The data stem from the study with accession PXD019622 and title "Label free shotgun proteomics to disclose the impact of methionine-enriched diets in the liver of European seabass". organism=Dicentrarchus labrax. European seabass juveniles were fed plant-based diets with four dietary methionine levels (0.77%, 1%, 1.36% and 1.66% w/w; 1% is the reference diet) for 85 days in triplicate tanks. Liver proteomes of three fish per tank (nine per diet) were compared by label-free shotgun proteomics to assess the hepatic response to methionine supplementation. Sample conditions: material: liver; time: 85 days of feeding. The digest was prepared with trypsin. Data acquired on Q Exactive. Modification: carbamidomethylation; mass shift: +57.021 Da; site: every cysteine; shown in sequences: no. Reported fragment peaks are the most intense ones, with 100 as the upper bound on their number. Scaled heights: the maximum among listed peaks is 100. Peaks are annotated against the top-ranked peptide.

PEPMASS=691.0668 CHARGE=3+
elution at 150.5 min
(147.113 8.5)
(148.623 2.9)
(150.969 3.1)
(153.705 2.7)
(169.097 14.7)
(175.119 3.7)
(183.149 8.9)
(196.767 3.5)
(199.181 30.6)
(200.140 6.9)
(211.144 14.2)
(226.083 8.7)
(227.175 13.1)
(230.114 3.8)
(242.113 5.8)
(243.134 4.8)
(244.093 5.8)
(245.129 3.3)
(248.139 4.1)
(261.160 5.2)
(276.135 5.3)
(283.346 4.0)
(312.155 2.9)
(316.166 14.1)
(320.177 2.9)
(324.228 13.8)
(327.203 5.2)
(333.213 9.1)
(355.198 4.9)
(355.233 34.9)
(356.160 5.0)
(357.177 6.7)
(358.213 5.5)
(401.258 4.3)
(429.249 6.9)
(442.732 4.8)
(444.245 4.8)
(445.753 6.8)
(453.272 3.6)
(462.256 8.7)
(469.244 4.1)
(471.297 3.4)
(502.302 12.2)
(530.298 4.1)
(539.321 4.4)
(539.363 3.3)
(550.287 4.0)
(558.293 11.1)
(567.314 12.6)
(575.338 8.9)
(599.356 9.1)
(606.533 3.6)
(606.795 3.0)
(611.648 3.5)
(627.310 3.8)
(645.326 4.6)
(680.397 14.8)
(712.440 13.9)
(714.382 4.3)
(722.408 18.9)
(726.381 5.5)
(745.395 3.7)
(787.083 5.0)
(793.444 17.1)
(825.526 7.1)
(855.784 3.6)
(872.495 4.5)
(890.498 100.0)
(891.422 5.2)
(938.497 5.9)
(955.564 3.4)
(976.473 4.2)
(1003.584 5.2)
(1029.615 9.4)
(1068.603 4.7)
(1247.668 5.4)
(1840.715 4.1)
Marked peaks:
y1+ +K: 147.113
y3+ +SV: 333.213
y4+ +E: 462.256
y5+ +L: 575.338
y6+ +F: 722.408
y7+ +A: 793.444
y8+ +P: 890.498
y8++: 445.753
y9+ +L: 1003.584
b2+ +II: 227.175
b3+ +Q: 355.233
b4+ +F: 502.302
b5+ +P: 599.356
b6+ +L: 712.440
b7+ +I: 825.526
b9+ +EN: 1068.603
y4-H2O+: 444.245
y8-H2O+: 872.495
a2+: 199.181
internal PA: 169.097
internal PL-CO: 183.149
internal PL: 211.144
internal EN-H2O: 226.083
internal IE: 243.134
internal EN: 244.093
internal FP: 245.129
internal QF-CO: 248.139
internal FL: 261.160
internal QF: 276.135
internal PAF: 316.166
internal PLI: 324.228
internal IEN: 357.177
internal FPL: 358.213
internal LPAF: 429.249
internal PLIE: 453.272
internal FPLI: 471.297
internal PAFLE: 558.293
internal PLIEN: 567.314
internal PAFLES: 645.326
internal PLIENL: 680.397
First choice: IIQFPLIENLPAFLESVK (very strong)
PTMs: none
Calculated monoisotopic mass: 2070.1765 Da
Share of listed intensity explained: 75%
Bonds covered: 14 of 17
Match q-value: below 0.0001
From protein: Vitellogenin domain-containing protein (apobb.1, A0A8C4GX89)
Position in protein: 1938-1955
Measured neutral mass: 2070.179 Da